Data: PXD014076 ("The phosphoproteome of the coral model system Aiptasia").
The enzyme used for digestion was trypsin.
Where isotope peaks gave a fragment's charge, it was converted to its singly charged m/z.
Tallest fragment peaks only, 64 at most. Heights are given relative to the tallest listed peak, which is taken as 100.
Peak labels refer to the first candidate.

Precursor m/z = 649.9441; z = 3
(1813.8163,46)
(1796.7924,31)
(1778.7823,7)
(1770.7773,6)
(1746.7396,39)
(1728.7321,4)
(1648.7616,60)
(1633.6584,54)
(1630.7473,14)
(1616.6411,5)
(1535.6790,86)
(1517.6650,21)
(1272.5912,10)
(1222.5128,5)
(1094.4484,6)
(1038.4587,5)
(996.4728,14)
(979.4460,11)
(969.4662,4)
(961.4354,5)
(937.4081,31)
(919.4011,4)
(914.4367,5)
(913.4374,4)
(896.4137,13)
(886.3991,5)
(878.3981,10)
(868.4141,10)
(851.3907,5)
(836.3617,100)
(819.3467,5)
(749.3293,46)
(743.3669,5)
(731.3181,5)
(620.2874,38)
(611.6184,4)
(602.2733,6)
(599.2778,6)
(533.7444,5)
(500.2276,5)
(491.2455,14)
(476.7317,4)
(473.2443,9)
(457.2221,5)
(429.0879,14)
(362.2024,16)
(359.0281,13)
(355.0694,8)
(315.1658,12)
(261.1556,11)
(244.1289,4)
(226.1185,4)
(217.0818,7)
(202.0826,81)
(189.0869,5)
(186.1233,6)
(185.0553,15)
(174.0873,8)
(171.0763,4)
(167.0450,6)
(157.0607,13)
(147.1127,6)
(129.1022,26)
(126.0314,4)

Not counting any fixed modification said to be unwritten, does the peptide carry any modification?
Yes: phosphorylation on S8.

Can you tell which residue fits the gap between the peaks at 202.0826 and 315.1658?
For a gap of 113.0832, the match is leucine or isoleucine (L/I), with residue mass 113.0841.

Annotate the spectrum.
129.1022 = y(1)-H2O, 147.1127 = y(1), 171.0763 = internal TS-H2O, 174.0873 = a(2), 185.0553 = b(2)-NH3, 186.1233 = internal GK, 189.0869 = internal TS, 202.0826 = b(2), 217.0818 = internal SE, 244.1289 = y(2)-NH3, 261.1556 = y(2), 315.1658 = b(3), 362.2024 = y(3), 457.2221 = b(9)-H3PO4++, 491.2455 = y(4), 602.2733 = y(5)-H2O, 620.2874 = y(5), 731.3181 = y(6)-H2O, 743.3669 = b(7), 749.3293 = y(6), 836.3617 = y(7), 913.4374 = b(9)-H3PO4, 914.4367 = b(9)-H3PO4 M+1, 919.4011 = y(8)-H2O, 937.4081 = y(8), 1038.4587 = y(9), 1094.4484 = b(10)-H2O, 1222.5128 = y(11)-H3PO4, 1535.6790 = y(14)-H3PO4, 1616.6411 = y(14)-NH3, 1633.6584 = y(14), 1648.7616 = y(15)-H3PO4, 1728.7321 = y(15)-H2O, 1746.7396 = y(15)

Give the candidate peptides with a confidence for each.
#1 SNLGKQDS[Phospho]TTSEEETNK (confidence 0.99)

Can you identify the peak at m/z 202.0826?
Assignment for m/z 202.0826: b(2), i.e. the first 2 residues (SN), charge 1+.

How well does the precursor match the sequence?
From the calculated m/z, 649.9442, an error of -0.1 ppm follows.